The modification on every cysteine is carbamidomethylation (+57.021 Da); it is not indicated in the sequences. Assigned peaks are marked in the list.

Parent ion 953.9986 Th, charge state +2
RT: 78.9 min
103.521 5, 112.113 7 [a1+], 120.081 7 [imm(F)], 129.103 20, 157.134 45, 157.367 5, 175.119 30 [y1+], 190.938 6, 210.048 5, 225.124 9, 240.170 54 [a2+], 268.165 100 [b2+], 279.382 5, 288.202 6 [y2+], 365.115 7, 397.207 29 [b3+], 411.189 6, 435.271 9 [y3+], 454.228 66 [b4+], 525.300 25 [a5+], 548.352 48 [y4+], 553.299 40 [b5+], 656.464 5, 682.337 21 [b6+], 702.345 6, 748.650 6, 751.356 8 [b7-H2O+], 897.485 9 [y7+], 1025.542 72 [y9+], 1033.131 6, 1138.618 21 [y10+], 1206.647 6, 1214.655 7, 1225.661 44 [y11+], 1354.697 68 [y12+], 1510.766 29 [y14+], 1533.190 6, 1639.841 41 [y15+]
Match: (+26)-IQEGVESLAGYADIFLR 90%
Modified residues: an acetaldehyde adduct on the N-terminus
Monoisotopic mass: 1905.9836 Da
Share of listed intensity explained: 82%
Bonds covered: 12 of 16
Protein match: Propionyl-CoA carboxylase beta chain, mitochondrial (PCCB, P05166)
Species: Homo sapiens
Neutral mass: 1905.983 Da

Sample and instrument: Source species: Homo sapiens. Recorded for this sample: run type: fraction series; material: kidney cortex biopsy, pooled; fraction: gel slice 13. The proteins were cleaved with trypsin. Measurements were performed with Q Exactive HF as the instrument.